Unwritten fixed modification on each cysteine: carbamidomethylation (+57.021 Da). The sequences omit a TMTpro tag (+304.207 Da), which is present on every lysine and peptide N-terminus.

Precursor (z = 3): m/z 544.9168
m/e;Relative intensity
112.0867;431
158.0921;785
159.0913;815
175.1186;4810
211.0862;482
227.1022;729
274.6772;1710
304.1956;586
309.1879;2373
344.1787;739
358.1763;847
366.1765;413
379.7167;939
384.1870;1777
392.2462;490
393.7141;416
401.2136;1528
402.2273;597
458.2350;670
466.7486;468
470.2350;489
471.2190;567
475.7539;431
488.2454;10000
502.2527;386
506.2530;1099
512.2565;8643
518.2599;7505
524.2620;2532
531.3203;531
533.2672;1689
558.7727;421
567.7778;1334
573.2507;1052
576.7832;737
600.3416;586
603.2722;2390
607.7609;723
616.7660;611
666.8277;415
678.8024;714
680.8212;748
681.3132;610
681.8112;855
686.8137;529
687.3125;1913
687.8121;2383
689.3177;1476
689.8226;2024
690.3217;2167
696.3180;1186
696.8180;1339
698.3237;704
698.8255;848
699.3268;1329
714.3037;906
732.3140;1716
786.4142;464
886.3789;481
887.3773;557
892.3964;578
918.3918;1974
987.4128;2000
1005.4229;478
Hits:
  SRS[Phospho]WEDSPER, 99%
Modified residues: phosphorylation on S3; Elemental formula: C59[13C]7H103N18[15N]2O26P; Calculated monoisotopic mass: 1631.7266 Da; Mass error: +1.2 ppm; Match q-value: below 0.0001; Protein match: Tight junction protein 2 (TJP2, Q9UDY2); Residues: 168-177
Fragment matches:
immonium R-NH3 112.0867
y1-NH3 158.0921
immonium W 159.0913
y1 175.1186
int(PE) 227.1022
b2 2+ 274.6772
b3-H3PO4 2+ 309.1879
b3 2+ 358.1763
y3-NH3 384.1870
b1 392.2462
y3 401.2136
b4-H3PO4 2+ 402.2273
b5-H3PO4 2+ 466.7486
y4-H2O 470.2350
y4-NH3 471.2190
y4 488.2454
prec-H3PO4 3+ 512.2565
b6-H3PO4 2+ 524.2620
b2-NH3 531.3203
b7-H3PO4 2+ 567.7778
b6 2+ 573.2507
y5 603.2722
b7-H2O 2+ 607.7609
b7 2+ 616.7660
b9-H3PO4 2+ 680.8212
b3-NH3 698.3237
y6-H2O 714.3037
y6 732.3140
y7 918.3918
y8-H3PO4 987.4128

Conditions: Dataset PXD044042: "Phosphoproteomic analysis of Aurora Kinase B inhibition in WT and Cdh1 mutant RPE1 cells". Species sampled: Homo sapiens. Sample conditions: strain: RPE1; material: cells; tmt mix: wild type and Cdh1 mutant, barasertib and untreated. Digested with trypsin. How were the spectra acquired? On Orbitrap Eclipse, using HCD.